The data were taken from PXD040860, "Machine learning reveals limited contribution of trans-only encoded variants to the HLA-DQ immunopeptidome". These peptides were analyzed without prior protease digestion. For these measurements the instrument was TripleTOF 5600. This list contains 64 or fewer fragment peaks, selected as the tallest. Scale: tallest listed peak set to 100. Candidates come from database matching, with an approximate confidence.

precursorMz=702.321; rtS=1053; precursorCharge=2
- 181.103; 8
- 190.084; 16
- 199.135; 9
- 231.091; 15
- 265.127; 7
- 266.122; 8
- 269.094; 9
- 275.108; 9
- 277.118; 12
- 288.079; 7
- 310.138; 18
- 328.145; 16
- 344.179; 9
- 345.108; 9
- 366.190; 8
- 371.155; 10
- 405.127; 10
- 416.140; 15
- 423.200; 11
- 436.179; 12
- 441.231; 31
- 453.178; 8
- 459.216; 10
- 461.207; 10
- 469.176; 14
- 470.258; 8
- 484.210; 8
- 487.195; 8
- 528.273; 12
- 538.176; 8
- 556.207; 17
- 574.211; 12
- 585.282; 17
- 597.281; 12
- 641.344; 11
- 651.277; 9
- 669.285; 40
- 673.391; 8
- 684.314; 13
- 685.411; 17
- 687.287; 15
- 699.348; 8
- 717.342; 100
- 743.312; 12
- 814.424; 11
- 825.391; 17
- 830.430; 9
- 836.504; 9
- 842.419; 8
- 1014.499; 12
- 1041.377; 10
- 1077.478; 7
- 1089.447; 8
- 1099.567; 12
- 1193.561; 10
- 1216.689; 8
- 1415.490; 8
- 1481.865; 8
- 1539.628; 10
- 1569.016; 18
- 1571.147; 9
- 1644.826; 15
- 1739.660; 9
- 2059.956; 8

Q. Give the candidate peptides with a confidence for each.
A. DDGQASIPTEISGN
Chance of being right: 0.99

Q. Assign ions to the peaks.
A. y2 190.084 | y3 277.118 | y7 717.342 | y8 830.430 | b3 288.079 | b4 416.140 | b5 487.195 | b6 574.211 | b7 687.287 | y7-H2O 699.348 | y11-NH3 1099.567 | b5-H2O 469.176 | b6-H2O 556.207 | b7-H2O 669.285 | int(PTE-H2O) 310.138 | int(PTE) 328.145 | int(TEI) 344.179 | int(IPTE) 441.231 | int(PTEIS) 528.273 | int(PTEISG) 585.282

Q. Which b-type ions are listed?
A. b3, b4, b5, b6 and b7.

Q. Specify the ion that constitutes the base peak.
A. Peak m/z 717.342 -> y7: the last 7 residues (PTEISGN), charge 1+.

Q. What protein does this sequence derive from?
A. Bridge-like lipid transfer protein family member 1 (BLTP1, Q2LD37), residues 1273 to 1286.

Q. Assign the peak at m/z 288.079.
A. m/z 288.079 represents b3, namely the first 3 residues (DDG), charge 1+.